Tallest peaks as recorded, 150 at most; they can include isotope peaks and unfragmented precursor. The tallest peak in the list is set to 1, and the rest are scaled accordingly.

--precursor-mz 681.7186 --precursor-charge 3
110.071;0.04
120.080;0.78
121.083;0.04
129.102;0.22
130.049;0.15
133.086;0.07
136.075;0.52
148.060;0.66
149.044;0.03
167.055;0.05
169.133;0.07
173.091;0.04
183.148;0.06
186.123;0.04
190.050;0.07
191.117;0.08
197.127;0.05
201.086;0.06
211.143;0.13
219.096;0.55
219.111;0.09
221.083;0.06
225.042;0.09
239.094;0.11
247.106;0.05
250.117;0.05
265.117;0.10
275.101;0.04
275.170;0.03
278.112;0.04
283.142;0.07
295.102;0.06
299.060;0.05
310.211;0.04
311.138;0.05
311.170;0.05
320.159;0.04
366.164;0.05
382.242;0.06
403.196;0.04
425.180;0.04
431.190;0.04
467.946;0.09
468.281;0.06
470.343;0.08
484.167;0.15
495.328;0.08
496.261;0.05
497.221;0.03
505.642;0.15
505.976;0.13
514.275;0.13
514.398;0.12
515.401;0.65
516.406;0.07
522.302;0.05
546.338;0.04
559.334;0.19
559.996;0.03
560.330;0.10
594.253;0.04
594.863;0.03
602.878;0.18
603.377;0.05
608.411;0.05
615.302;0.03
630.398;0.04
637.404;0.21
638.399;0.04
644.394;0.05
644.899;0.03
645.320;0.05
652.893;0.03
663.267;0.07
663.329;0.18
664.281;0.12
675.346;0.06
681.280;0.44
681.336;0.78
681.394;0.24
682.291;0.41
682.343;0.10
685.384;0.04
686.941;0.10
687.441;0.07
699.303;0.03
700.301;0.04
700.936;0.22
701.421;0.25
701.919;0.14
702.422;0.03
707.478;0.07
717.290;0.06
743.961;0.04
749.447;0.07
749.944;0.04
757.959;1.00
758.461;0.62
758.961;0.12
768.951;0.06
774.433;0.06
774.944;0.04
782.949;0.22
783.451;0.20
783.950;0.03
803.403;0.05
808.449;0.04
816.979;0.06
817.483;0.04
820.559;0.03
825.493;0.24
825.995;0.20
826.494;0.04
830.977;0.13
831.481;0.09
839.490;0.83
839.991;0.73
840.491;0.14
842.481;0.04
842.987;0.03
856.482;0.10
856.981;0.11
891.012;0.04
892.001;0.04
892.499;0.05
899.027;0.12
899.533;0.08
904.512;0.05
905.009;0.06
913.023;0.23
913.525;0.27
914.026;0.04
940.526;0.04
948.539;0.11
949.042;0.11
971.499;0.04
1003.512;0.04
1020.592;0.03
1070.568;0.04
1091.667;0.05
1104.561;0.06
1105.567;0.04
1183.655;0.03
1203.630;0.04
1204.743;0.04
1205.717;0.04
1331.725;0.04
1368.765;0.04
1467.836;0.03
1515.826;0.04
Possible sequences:
#1 IPVGKLVLNRNPVNYFAE - confident, 99%
Modified residues: none | Calculated monoisotopic mass: 2042.1313 Da | Intensity explained: 49% | Bonds covered: 12 of 17 | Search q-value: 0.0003
Assignments: [(120.080, "F immonium"), (121.083, "F immonium isotope"), (130.049, "y1-H2O"), (136.075, "Y immonium"), (148.060, "y1"), (169.133, "int(PV-CO)"), (183.148, "a2"), (186.123, "int(GK)"), (191.117, "int(FA-CO)"), (197.127, "int(PV)"), (201.086, "y2-H2O"), (211.143, "b2"), (219.096, "y2"), (219.111, "int(FA)"), (250.117, "int(NY-CO)"), (278.112, "int(NY)"), (283.142, "int(YF-CO)"), (310.211, "b3"), (311.138, "int(YF)"), (311.170, "int(NPV)"), (366.164, "y3"), (382.242, "int(PVGK)"), (425.180, "int(NYF)"), (495.328, "b5"), (602.878, "b11++"), (603.377, "b11++ isotope"), (608.411, "b6"), (700.936, "b13++"), (707.478, "b7"), (749.447, "b14-NH3++"), (749.944, "b14-NH3++ isotope"), (757.959, "b14++"), (758.461, "b14++ isotope"), (758.961, "b14++ 2nd isotope"), (820.559, "b8"), (830.977, "b15-NH3++"), (831.481, "b15-NH3++ isotope"), (839.490, "b15++"), (839.991, "b15++ isotope"), (840.491, "b15++ 2nd isotope"), (904.512, "b16-NH3++"), (905.009, "b16-NH3++ isotope"), (913.023, "b16++"), (913.525, "b16++ isotope"), (914.026, "b16++ 2nd isotope"), (948.539, "b17++"), (949.042, "b17++ isotope"), (1204.743, "b11")]

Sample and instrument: organism=Homo sapiens. Sample conditions: material: tumor tissue; clinical group: clear cell renal cell carcinoma; extract: HLA class II peptides (Tü39 and L243 immunoprecipitation). These peptides were analyzed without prior protease digestion. Spectra from LTQ Orbitrap, fragmentation method HCD.